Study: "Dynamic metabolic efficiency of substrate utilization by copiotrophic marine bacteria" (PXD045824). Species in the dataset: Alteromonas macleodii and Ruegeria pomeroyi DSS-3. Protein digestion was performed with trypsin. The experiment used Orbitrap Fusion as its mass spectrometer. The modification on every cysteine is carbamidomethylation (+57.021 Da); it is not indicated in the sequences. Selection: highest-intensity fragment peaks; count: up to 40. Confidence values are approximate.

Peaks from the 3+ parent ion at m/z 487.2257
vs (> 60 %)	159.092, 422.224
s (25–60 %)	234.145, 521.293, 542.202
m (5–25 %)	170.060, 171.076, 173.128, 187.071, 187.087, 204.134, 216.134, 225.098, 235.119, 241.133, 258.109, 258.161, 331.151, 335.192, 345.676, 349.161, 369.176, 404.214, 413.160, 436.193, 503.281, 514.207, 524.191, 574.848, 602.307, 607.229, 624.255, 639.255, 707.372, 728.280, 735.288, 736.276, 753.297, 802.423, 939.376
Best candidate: NPHSMGEWVSTSK
Certainty: 0.99
Not ruled out: none
Calculated mass: 1458.6562 Da | Intensity explained: 64% | Backbone bonds with an ion: 8 of 12 | From protein: Isocitrate dehydrogenase [NADP] (icd, Q5LKR6) | Location: 161-173 | Observed mass: 1458.655 Da | Residues the ladder does not order: N1-H3, M5-G6, S12-K13
Marked peaks: 187.071 (internal GE); 216.134 (y(2)-H2O+); 225.098 (internal HS); 234.145 (y(2)+); 235.119 (internal PH); 331.151 (b(3)-H2O+); 335.192 (y(3)+); 345.676 (y(6)-NH3++); 349.161 (b(3)+); 404.214 (y(4)-H2O+); 413.160 (internal HSMG); 422.224 (y(4)+); 436.193 (b(4)+); 503.281 (y(5)-H2O+); 521.293 (y(5)+); 607.229 (b(6)-NH3+); 624.255 (b(6)+); 639.255 (internal PHSMGE); 707.372 (y(6)+); 735.288 (b(7)-H2O+); 736.276 (b(7)-NH3+); 753.297 (b(7)+); 939.376 (b(8)+)